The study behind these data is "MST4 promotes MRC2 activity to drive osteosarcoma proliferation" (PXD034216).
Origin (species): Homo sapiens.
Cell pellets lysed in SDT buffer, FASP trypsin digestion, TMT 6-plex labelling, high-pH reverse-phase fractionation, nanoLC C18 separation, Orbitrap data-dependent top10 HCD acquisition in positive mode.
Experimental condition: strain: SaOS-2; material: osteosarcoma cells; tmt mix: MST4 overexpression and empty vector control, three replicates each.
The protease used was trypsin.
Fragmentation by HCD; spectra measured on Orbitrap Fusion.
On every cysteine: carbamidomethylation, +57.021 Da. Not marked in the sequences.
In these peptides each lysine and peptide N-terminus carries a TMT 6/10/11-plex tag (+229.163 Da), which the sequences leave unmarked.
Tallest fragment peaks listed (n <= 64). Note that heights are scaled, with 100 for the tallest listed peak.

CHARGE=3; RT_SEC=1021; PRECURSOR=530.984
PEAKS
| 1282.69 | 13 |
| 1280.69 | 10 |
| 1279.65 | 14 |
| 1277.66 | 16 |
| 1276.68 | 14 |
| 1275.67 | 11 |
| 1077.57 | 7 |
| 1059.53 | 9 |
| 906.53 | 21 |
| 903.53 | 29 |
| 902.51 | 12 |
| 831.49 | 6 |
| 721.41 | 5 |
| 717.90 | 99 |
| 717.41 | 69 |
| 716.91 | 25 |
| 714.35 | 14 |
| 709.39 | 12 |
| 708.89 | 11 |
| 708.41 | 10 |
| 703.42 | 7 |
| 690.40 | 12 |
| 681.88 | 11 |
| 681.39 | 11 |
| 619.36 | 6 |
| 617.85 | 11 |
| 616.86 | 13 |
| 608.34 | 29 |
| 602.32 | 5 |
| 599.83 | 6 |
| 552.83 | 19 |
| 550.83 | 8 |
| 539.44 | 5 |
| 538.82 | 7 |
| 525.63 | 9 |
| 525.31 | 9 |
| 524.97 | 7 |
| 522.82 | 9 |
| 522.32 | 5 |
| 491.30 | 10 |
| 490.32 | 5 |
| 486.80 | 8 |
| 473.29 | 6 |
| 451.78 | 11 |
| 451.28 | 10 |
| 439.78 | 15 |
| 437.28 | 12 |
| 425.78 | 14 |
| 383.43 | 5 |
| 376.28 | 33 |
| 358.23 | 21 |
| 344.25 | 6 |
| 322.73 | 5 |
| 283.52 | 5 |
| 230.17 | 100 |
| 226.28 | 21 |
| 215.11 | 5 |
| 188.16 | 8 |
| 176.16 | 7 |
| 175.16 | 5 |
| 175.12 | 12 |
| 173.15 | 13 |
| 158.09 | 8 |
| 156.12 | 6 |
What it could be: {"GKQEAQDK": 0.95}
Modifications: only the fixed ones | Molecular formula: C60[13C]12H122N15[15N]3O21 | Theoretical neutral mass: 1589.9346 Da | Bonds covered: 5 of 7 | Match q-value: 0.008 | Source protein: Intersectin-1 (ITSN1, Q15811) | Protein's organism: Homo sapiens | Neutral mass: 1589.930 Da
Labelled peaks: 376.28 = y1 | 491.30 = y2 | 619.36 = y3 | 690.40 = y4 | 322.73 = b2^2 | 451.28 = b4^2 | 486.80 = b5^2 | 550.83 = b6^2 | 608.34 = b7^2 | 473.29 = y2-H2O | 599.83 = b7-NH3^2 | 525.31 = prec-NH3^3 | 230.17 = cleaved tag | 451.78 = b4^2+i